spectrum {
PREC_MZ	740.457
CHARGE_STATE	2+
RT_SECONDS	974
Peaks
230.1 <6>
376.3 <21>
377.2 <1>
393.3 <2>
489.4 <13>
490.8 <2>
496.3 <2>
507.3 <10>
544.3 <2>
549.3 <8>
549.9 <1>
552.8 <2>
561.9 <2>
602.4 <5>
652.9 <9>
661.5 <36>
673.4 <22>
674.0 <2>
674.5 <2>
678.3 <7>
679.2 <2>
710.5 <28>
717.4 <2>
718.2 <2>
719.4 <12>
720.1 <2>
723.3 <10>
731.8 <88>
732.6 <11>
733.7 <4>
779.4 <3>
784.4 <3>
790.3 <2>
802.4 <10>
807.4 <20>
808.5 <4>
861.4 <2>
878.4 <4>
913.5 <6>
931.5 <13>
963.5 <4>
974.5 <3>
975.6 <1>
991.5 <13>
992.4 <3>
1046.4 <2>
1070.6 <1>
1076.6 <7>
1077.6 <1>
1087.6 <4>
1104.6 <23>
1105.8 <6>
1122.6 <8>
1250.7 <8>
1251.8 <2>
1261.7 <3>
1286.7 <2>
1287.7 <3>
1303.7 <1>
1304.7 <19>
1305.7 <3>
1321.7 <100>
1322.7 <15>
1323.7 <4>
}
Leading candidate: (tmt)-YREEAIIK(tmt)
How sure: 99%
Chemical formula: C62[13C]8H116N14[15N]2O18
Theoretical neutral mass: 1478.8863 Da
Matched intensity: 48%
Bonds covered: 6 of 7
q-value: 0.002
Taxon: Escherichia coli
Observed mass: 1478.899 Da
Peptide ends: one end was not made by the enzyme
Identified fragments: parent-H2O++ 731.8, b7+ 1104.6, y4+ 673.4, y1+ 376.3, b4+ 807.4, y6+ 931.5, y2+ 489.4, b6+ 991.5, y5+ 802.4, b2+ 549.3, a7+ 1076.6, b3+ 678.3, b7+ isotope 1105.8, y6-H2O+ 913.5, y3+ 602.4, b4+ isotope 808.5, b5+ 878.4, a6+ 963.5, b6-NH3+ 974.5, a4+ 779.4, y5-H2O+ 784.4, b6+ isotope 992.4, b5-NH3+ 861.4, b6++ 496.3, b7++ 552.8, b3+ isotope 679.2, b4-NH3+ 790.3, b6-NH3+ isotope 975.6, y1+ isotope 377.2

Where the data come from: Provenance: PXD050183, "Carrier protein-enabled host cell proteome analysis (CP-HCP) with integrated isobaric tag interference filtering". Material from Escherichia coli was analysed. Experimental condition: strain: DH5-alpha; material: cell lysate digest; medium: LB broth. Protease used: trypsin. Run on Orbitrap Fusion, fragmented with CID. Expect fragment mass errors of up to 0.5 m/z.